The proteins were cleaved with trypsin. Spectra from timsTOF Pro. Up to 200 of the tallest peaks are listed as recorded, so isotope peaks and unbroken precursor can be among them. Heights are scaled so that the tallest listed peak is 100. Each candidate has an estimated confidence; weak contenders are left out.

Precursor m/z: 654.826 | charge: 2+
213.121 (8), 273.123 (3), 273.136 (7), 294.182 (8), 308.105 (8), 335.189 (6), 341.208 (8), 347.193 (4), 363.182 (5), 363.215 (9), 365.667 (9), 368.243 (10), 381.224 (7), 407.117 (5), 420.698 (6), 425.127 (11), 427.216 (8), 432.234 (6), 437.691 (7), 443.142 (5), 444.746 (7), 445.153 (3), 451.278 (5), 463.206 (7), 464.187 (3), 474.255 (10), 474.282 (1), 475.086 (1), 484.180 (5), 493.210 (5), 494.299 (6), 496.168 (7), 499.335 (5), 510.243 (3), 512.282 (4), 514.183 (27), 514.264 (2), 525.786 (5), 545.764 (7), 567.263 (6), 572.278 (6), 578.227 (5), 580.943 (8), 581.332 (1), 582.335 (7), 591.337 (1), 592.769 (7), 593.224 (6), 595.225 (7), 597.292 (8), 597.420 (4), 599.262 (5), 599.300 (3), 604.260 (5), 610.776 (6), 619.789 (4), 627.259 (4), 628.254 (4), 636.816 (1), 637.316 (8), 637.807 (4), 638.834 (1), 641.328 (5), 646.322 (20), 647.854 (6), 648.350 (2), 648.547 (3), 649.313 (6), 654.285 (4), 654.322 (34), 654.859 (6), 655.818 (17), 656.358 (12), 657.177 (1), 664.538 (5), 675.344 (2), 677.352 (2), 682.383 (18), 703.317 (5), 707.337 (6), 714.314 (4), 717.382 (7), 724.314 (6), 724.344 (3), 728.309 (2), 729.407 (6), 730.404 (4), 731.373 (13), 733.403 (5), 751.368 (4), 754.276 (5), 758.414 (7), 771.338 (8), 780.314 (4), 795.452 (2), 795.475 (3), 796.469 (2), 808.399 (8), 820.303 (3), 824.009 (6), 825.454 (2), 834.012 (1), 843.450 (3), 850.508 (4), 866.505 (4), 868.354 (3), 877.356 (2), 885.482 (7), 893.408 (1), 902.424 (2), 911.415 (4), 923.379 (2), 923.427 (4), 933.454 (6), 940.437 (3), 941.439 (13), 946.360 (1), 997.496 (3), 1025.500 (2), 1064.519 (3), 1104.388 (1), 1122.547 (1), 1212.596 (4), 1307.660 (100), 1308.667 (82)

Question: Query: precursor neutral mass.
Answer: In daltons, 1307.637, from (m/z − 1.00728) × 2.

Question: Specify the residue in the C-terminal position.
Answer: The residue is lysine (K).

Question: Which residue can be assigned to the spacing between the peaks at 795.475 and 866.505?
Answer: Here the gap is 71.030, a match for alanine (A) with its residue mass of 71.037.

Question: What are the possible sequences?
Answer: (-17.03)-QDDTALTSLPHK, probability 99%

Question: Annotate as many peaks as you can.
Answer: 363.22 (y3-H2O), 381.22 (y3), 425.13 (b4-H2O), 443.14 (b4), 494.30 (y4), 496.17 (b5-H2O), 514.18 (b5), 581.33 (y5), 599.26 (a6), 599.30 (y11²⁺), 627.26 (b6), 646.32 (prec-NH3²⁺), 682.38 (y6), 728.31 (b7), 795.48 (y7), 866.51 (y8), 911.42 (b9-NH3)

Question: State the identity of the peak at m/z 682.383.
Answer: That peak, m/z 682.383, is y6: the last 6 residues (TSLPHK), charge 1+.

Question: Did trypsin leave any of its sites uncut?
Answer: No, none.

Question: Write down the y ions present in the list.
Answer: y3, y4, y5, y6, y7, y8 and y11.

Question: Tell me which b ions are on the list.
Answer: b4, b5, b6 and b7.